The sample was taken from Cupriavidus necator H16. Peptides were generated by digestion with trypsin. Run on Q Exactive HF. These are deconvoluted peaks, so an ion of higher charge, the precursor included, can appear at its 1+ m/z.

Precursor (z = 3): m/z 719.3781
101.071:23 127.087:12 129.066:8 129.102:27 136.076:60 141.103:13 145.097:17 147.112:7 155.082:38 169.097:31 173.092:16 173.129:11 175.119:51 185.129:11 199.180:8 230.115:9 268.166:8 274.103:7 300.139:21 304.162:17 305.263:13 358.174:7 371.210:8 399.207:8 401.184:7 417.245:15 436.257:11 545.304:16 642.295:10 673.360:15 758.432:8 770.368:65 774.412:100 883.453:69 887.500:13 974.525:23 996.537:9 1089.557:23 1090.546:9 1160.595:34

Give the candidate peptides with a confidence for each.
1. KPETDAQLIADSITQQLER 0.99

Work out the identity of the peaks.
101.071 (immonium Q), 169.097 (b3-H2O++), 175.119 (y1), 185.129 (internal-IA), 230.115 (internal-TQ), 274.103 (internal-ADS), 304.162 (y2), 358.174 (internal-TQQ), 417.245 (y3), 545.304 (y4), 673.360 (y5), 770.368 (b7), 774.412 (y6), 883.453 (b8), 887.500 (y7), 974.525 (y8), 996.537 (b9), 1089.557 (y9), 1160.595 (y10)

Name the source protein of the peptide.
Small ribosomal subunit protein uS3 (rpsC, Q0K625), residues 108 to 126.

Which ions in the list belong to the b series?
b7, b8 and b9.

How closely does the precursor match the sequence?
The calculated m/z comes out at 719.3780, for an error of +0.2 ppm.